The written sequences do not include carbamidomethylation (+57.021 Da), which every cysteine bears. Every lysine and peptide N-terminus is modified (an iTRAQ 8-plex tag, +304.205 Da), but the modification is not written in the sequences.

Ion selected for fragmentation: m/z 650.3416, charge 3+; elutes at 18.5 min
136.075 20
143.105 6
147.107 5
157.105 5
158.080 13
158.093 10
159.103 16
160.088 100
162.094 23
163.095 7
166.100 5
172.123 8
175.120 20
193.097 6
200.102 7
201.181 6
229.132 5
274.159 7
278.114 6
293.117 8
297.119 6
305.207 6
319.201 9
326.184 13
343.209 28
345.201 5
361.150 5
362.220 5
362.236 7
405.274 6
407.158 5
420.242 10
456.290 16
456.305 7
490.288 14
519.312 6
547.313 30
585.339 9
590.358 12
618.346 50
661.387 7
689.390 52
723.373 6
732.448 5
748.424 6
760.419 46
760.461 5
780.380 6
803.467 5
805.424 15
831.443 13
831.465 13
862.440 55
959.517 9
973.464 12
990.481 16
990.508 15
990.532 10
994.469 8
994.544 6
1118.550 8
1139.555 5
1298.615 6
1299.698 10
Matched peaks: 175.120 y1, 343.209 y3, 456.290 y4, 585.339 y5, 805.424 y7, 862.440 y8, 990.508 y9, 1118.550 y10, 362.236 b1, 490.288 b2, 547.313 b3, 618.346 b4, 689.390 b5, 760.419 b6, 831.465 b7, 959.517 b8, 158.093 y1-NH3, 229.132 y2-NH3, 326.184 y3-NH3, 973.464 y9-NH3, 519.312 a3, 590.358 a4, 803.467 a7, 200.102 AQ internal, 278.114 GGY internal, 407.158 GGYE internal, 136.075 imm. Y
Top hit: GQGAAAAQQGGYEIPAR 99%
Mods: only the fixed ones
Bond coverage: 14 of 16
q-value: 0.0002

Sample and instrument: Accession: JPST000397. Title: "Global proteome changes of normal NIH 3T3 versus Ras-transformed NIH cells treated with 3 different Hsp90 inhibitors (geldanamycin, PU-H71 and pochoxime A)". The sample analysed here came from Mus musculus. Sample details: material: cultured fibroblast cells; time: 24 h treatment; medium: DMEM with 10% fetal bovine serum; mixed in run: normal NIH-3T3 and Ras-transformed NIH-3T3 cells treated with vehicle (DMSO), geldanamycin, PU-H71 or pochoxime A. Proteins were digested with trypsin. Acquisition instrument: TripleTOF 5600.